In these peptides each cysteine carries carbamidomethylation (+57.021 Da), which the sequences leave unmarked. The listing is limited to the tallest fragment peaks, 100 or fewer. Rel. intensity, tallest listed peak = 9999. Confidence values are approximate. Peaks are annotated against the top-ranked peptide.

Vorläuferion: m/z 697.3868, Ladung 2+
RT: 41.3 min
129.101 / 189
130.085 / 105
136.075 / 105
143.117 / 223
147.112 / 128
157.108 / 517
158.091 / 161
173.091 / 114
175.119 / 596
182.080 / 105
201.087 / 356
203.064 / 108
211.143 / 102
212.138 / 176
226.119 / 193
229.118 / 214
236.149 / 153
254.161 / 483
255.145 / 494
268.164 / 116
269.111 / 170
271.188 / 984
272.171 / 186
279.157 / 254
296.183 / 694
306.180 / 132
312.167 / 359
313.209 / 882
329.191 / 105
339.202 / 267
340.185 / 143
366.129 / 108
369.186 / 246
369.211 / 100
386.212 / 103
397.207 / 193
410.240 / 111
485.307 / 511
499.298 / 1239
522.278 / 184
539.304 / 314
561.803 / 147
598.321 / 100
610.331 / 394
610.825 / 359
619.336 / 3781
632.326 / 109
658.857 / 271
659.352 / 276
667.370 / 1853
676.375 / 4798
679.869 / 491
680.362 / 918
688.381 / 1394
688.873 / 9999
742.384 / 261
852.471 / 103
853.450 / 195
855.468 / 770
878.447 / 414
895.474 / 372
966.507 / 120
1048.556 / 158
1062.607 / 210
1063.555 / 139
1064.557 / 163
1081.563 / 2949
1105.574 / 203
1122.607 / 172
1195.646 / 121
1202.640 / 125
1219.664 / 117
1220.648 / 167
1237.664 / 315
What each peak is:
| m/z | ion |
|---|---|
| 688.873 | precursor-NH3++ |
| 619.336 | y12++ |
| 1081.563 | y11 |
| 688.381 | precursor-H2O++ |
| 499.298 | y5 |
| 313.209 | b2 |
| 855.468 | y9 |
| 296.183 | b2-NH3 |
| 175.119 | y1 |
| 157.108 | y1-H2O |
| 255.145 | y2-NH3 |
| 254.161 | y2-H2O |
| 878.447 | b8-NH3 |
| 610.331 | b12++ |
| 895.474 | b8 |
| 610.825 | y12-NH3++ |
| 312.167 | y3-NH3 |
| 1237.664 | y12 |
| 539.304 | b4 |
| 742.384 | y8 |
| 369.186 | y4-NH3 |
| 1105.574 | b11-NH3 |
| 397.207 | internal-PEIG |
| 272.171 | y2 |
| 522.278 | b4-NH3 |
| 1122.607 | b11 |
| 1220.648 | y12-NH3 |
| 1064.557 | y11-H2O isotope |
| 158.091 | y1-NH3 |
| 1048.556 | b10-NH3 |
| 561.803 | b11++ |
| 340.185 | internal-PEI |
| 1063.555 | y11-H2O |
| 966.507 | y10-H2O |
| 1219.664 | b12 |
| 329.191 | y3 |
| 386.212 | y4 |
Sequence: RRPEIGGELGGPR, probability 0.99
Chemical formula: C58H100N22O18; Mass error: +0.3 ppm; Matched intensity: 67%; Backbone bonds with an ion: 9 of 12; From protein: Sodium/calcium exchanger 1 (SLC8A1, P32418); Protein's organism: Homo sapiens; Measured neutral mass: 1392.759 Da; Order not fixed by the main ion series: P3-E4, G6-E8

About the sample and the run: Sample origin: Homo sapiens. Sample conditions: clinical group: histologically normal; time: fetal; material: brain; extract: basic reversed-phase peptide fractionation; method: basic reversed-phase fractionation, LTQ Orbitrap Elite; fraction: 19. Protease for the digest: trypsin. Fragmentation by HCD.